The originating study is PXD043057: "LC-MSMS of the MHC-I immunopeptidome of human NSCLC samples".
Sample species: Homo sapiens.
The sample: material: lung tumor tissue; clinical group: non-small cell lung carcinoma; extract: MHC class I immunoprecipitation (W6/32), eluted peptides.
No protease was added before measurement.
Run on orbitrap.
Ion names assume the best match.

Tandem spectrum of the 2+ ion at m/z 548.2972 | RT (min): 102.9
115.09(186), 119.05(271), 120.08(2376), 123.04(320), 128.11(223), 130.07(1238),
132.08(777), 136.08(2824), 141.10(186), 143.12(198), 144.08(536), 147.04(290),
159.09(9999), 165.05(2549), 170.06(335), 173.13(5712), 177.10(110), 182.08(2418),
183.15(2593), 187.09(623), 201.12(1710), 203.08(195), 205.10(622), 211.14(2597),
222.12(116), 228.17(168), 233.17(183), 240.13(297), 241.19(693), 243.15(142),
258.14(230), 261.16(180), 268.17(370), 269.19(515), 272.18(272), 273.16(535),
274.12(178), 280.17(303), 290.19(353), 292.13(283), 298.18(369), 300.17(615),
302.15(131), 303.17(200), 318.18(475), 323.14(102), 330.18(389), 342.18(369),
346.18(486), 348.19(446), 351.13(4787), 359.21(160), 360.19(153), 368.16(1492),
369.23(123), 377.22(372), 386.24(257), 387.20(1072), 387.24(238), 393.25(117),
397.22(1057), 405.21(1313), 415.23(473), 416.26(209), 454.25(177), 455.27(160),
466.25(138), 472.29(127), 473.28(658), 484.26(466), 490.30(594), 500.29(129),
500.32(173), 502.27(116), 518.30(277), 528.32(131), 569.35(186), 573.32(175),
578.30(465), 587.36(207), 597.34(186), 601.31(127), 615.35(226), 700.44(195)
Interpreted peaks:
y1: 182.08
y2: 368.16
y4: 578.30
b2: 201.12
b3: 348.19
b4: 405.21
b5: 518.30
b6: 615.35
b3-H2O: 330.18
b4-H2O: 387.20
b5-H2O: 500.29
b6-H2O: 597.34
a2: 173.13
a4: 377.22
a5: 490.30
a6: 587.36
internal FG-CO: 177.10
internal IP-CO: 183.15
internal FG: 205.10
internal IP: 211.14
internal LF-CO: 233.17
internal LF: 261.16
internal GIP: 268.17
internal LW-CO: 272.18
internal LW: 300.17
internal LFG: 318.18
internal PLW: 397.22
internal FGIP: 415.23
immonium F: 120.08
immonium Y: 136.08
immonium W: 159.09
Rank 1: SLFGIPLWY (0.99)
Molecular formula: C57H78N10O12
Calculated monoisotopic mass: 1094.5801 Da
Precursor mass error: -0.2 ppm
Bonds covered: 7 of 8
Observed mass: 1094.580 Da